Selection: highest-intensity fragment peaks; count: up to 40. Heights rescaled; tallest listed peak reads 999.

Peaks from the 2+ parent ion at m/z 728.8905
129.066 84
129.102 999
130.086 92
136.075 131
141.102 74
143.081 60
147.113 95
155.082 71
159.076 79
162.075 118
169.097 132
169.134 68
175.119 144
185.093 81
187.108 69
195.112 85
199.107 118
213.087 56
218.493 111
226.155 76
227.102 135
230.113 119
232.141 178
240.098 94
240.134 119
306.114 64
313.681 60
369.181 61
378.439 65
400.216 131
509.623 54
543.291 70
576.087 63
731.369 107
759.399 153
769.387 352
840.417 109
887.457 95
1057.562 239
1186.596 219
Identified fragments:
* 143.08 = b2
* 175.12 = y1
* 232.14 = y2
* 400.22 = b4
* 759.40 = y7
* 887.46 = y8
* 1057.56 = y10
* 1186.60 = y11
Possible identities:
  AAKEGLQGEVIEGR: 99%
Modifications: none
Chemical formula: C61H105N19O22
Calculated monoisotopic mass: 1455.7682 Da
Backbone bonds with an ion: 7 of 13
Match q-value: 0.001
Cleavage: one end was not made by the enzyme

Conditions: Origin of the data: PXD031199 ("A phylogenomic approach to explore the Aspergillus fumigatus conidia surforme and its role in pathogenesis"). The sample: material: conidial surface peptides (trypsin shaving); medium: potato dextrose agar. Protease used: trypsin. MS used: Q Exactive HF.